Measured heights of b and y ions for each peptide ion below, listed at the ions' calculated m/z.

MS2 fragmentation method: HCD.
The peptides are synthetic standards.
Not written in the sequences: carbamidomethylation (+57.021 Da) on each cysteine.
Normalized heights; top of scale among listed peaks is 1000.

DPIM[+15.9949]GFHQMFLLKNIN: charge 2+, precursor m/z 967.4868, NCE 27
Masse 133.061 Int. 30 y1;
Masse 213.087 Int. 70 b2;
Masse 246.145 Int. 50 y2;
Masse 326.171 Int. 100 b3;
Masse 360.188 Int. 80 y3;
Masse 473.206 Int. 100 b4;
Masse 488.283 Int. 470 y4;
Masse 530.228 Int. 40 b5;
Masse 537.231 Int. 40 b9++;
Masse 601.367 Int. 190 y5;
Masse 610.765 Int. 140 b10++;
Masse 667.307 Int. 220 b11++;
Masse 677.296 Int. 50 b6;
Masse 714.451 Int. 80 y6;
Masse 723.849 Int. 120 b12++;
Masse 787.897 Int. 180 b13++;
Masse 804.905 Int. 150 y13++;
Masse 814.355 Int. 80 b7;
Masse 844.918 Int. 730 b14++;
Masse 861.447 Int. 110 y14++;
Masse 901.460 Int. 1000 b15++;
Masse 909.973 Int. 780 y15++;
Masse 942.414 Int. 80 b8;
Masse 992.560 Int. 50 y8;
Masse 1073.454 Int. 90 b9;
Masse 1120.618 Int. 50 y9;
Masse 1220.523 Int. 170 b10;
Masse 1257.677 Int. 60 y10;
Masse 1333.607 Int. 210 b11;
Masse 1446.691 Int. 200 b12

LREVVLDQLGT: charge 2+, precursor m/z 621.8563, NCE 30
Masse 120.066 Int. 140 y1;
Masse 177.087 Int. 150 y2;
Masse 270.192 Int. 30 b2;
Masse 290.171 Int. 50 y3;
Masse 355.732 Int. 30 b6++;
Masse 399.235 Int. 30 b3;
Masse 413.245 Int. 230 b7++;
Masse 418.230 Int. 20 y4;
Masse 477.274 Int. 130 b8++;
Masse 498.303 Int. 110 b4;
Masse 533.816 Int. 50 b9++;
Masse 562.327 Int. 30 b10++;
Masse 597.372 Int. 430 b5;
Masse 710.456 Int. 400 b6;
Masse 825.483 Int. 480 b7;
Masse 953.541 Int. 1000 b8;
Masse 1066.625 Int. 270 b9;
Masse 1123.647 Int. 50 b10

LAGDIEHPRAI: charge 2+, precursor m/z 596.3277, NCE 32
Masse 185.128 Int. 300 b2;
Masse 242.150 Int. 70 b3;
Masse 297.180 Int. 100 y5++;
Masse 357.177 Int. 320 b4;
Masse 359.240 Int. 60 y3;
Masse 361.701 Int. 50 y6++;
Masse 418.243 Int. 130 y7++;
Masse 456.293 Int. 1000 y4;
Masse 470.261 Int. 30 b5;
Masse 475.756 Int. 50 y8++;
Masse 504.267 Int. 350 y9++;
Masse 530.780 Int. 50 b10++;
Masse 539.786 Int. 500 y10++;
Masse 593.352 Int. 620 y5;
Masse 599.304 Int. 40 b6;
Masse 722.394 Int. 580 y6;
Masse 736.362 Int. 130 b7;
Masse 835.478 Int. 340 y7;
Masse 950.505 Int. 110 y8;
Masse 1007.527 Int. 830 y9;
Masse 1078.564 Int. 290 y10

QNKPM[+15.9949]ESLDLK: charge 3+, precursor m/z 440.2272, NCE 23
Masse 147.113 Int. 130 y1;
Masse 260.197 Int. 1000 y2;
Masse 288.174 Int. 30 y5++;
Masse 375.224 Int. 120 y3;
Masse 416.187 Int. 10 b7++;
Masse 426.213 Int. 10 y7++;
Masse 472.729 Int. 30 b8++;
Masse 474.739 Int. 90 y8++;
Masse 488.308 Int. 180 y4;
Masse 530.242 Int. 220 b9++;
Masse 538.786 Int. 190 y9++;
Masse 575.340 Int. 230 y5;
Masse 586.784 Int. 10 b10++;
Masse 595.808 Int. 200 y10++;
Masse 704.383 Int. 140 y6;
Masse 948.471 Int. 40 y8

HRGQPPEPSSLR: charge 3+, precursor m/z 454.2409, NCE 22
Masse 240.127 Int. 118 b4++;
Masse 280.164 Int. 353 y5++;
Masse 288.654 Int. 235 b5++;
Masse 337.180 Int. 118 b6++;
Masse 401.701 Int. 1000 b7++;
Masse 441.738 Int. 471 y8++;
Masse 479.247 Int. 412 b4;
Masse 559.320 Int. 765 y5;
Masse 688.362 Int. 59 y6;
Masse 785.415 Int. 118 y7;
Masse 802.395 Int. 118 b7

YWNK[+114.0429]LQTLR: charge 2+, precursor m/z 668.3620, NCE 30
Masse 175.119 Int. 230 y1;
Masse 288.203 Int. 70 y2;
Masse 350.150 Int. 290 b2;
Masse 389.251 Int. 220 y3;
Masse 493.791 Int. 100 y7++;
Masse 517.309 Int. 400 y4;
Masse 586.830 Int. 200 y8++;
Masse 630.393 Int. 470 y5;
Masse 706.331 Int. 100 b4;
Masse 819.415 Int. 80 b5;
Masse 872.531 Int. 320 y6;
Masse 986.574 Int. 1000 y7

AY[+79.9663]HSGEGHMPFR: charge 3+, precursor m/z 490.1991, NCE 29
Masse 175.119 Int. 170 y1;
Masse 210.124 Int. 20 y3++;
Masse 315.074 Int. 90 b2;
Masse 322.187 Int. 10 y2;
Masse 344.173 Int. 90 y5++;
Masse 372.684 Int. 100 y6++;
Masse 419.240 Int. 1000 y3;
Masse 452.133 Int. 100 b3;
Masse 460.158 Int. 530 b8++;
Masse 465.716 Int. 70 y8++;
Masse 509.232 Int. 190 y9++;
Masse 525.679 Int. 60 b9++;
Masse 539.165 Int. 40 b4;
Masse 550.281 Int. 520 y4;
Masse 577.762 Int. 180 y10++;
Masse 596.186 Int. 20 b5;
Masse 687.340 Int. 20 y5;
Masse 699.276 Int. 20 y11++;
Masse 725.229 Int. 60 b6;
Masse 744.361 Int. 40 y6;
Masse 782.250 Int. 160 b7;
Masse 919.309 Int. 70 b8;
Masse 930.425 Int. 20 y8;
Masse 1017.457 Int. 40 y9

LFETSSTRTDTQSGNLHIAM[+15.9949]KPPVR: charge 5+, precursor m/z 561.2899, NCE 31
Masse 175.119 Int. 205 y1;
Masse 234.650 Int. 282 y4++;
Masse 261.160 Int. 615 b2;
Masse 355.539 Int. 51 y9+++;
Masse 371.240 Int. 256 y3;
Masse 390.202 Int. 77 b3;
Masse 407.734 Int. 26 y7++;
Masse 464.276 Int. 128 y8++;
Masse 468.293 Int. 1000 y4;
Masse 479.266 Int. 103 y13+++;
Masse 491.250 Int. 51 b4;
Masse 532.805 Int. 308 y9++;
Masse 589.347 Int. 103 y10++;
Masse 596.388 Int. 103 y5;
Masse 620.296 Int. 26 b11++;
Masse 646.369 Int. 51 y11++;
Masse 674.880 Int. 359 y12++;
Masse 679.693 Int. 77 y18+++;
Masse 684.326 Int. 51 b12++;
Masse 713.376 Int. 154 y19+++;
Masse 718.396 Int. 846 y13++;
Masse 742.387 Int. 539 y20+++;
Masse 771.397 Int. 949 y21+++;
Masse 782.425 Int. 103 y14++;
Masse 805.080 Int. 872 y22+++;
Masse 814.460 Int. 385 y7;
Masse 832.949 Int. 103 y15++;
Masse 848.094 Int. 179 y23+++;
Masse 927.544 Int. 179 y8;
Masse 1064.603 Int. 77 y9

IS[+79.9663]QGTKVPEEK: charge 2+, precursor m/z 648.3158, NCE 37
Masse 147.113 Int. 230 y1;
Masse 276.155 Int. 370 y2;
Masse 365.211 Int. 10 y6++;
Masse 405.198 Int. 50 y3;
Masse 415.735 Int. 10 y7++;
Masse 444.245 Int. 60 y8++;
Masse 502.251 Int. 1000 y4;
Masse 508.275 Int. 10 y9++;
Masse 601.319 Int. 230 y5;
Masse 729.414 Int. 90 y6;
Masse 830.462 Int. 80 y7;
Masse 887.483 Int. 210 y8

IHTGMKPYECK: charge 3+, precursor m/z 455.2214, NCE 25
Masse 147.113 Int. 60 y1;
Masse 251.150 Int. 440 b2;
Masse 307.143 Int. 200 y2;
Masse 348.655 Int. 430 y5++;
Masse 352.198 Int. 40 b3;
Masse 383.207 Int. 10 b7++;
Masse 409.219 Int. 30 b4;
Masse 412.702 Int. 50 y6++;
Masse 436.186 Int. 70 y3;
Masse 478.222 Int. 10 y7++;
Masse 506.733 Int. 130 y8++;
Masse 529.260 Int. 20 b9++;
Masse 540.260 Int. 120 b5;
Masse 557.257 Int. 1000 y9++;
Masse 599.249 Int. 90 y4;
Masse 609.276 Int. 20 b10++;
Masse 625.786 Int. 200 y10++;
Masse 668.355 Int. 50 b6;
Masse 696.302 Int. 420 y5;
Masse 824.397 Int. 30 y6

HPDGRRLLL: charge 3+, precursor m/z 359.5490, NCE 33
Masse 132.102 Int. 100 y1;
Masse 235.119 Int. 60 b2;
Masse 245.186 Int. 30 y2;
Masse 350.146 Int. 50 b3;
Masse 364.250 Int. 1000 y6++;
Masse 421.764 Int. 90 y7++;
Masse 470.290 Int. 650 y8++;
Masse 514.371 Int. 30 y4

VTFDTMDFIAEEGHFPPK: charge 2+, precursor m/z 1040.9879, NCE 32
Masse 147.113 Int. 90 y1;
Masse 201.123 Int. 190 b2;
Masse 244.166 Int. 210 y2;
Masse 341.218 Int. 1000 y3;
Masse 463.219 Int. 70 b4;
Masse 488.287 Int. 170 y4;
Masse 564.266 Int. 90 b5;
Masse 682.367 Int. 150 y6;
Masse 695.307 Int. 50 b6;
Masse 810.334 Int. 100 b7;
Masse 811.410 Int. 170 y7;
Masse 940.452 Int. 180 y8;
Masse 957.402 Int. 80 b8;
Masse 1011.489 Int. 730 y9;
Masse 1124.573 Int. 330 y10;
Masse 1271.642 Int. 240 y11;
Masse 1386.669 Int. 390 y12;
Masse 1517.709 Int. 210 y13;
Masse 1618.757 Int. 150 y14;
Masse 1740.757 Int. 100 b15

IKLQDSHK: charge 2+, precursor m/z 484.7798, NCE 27
Masse 147.113 Int. 244 y1;
Masse 242.186 Int. 268 b2;
Masse 284.172 Int. 24 y2;
Masse 355.270 Int. 49 b3;
Masse 371.204 Int. 98 y3;
Masse 428.238 Int. 463 y7++;
Masse 486.231 Int. 49 y4;
Masse 598.356 Int. 73 b5;
Masse 614.289 Int. 146 y5;
Masse 727.373 Int. 1000 y6;
Masse 822.447 Int. 98 b7;
Masse 855.468 Int. 98 y7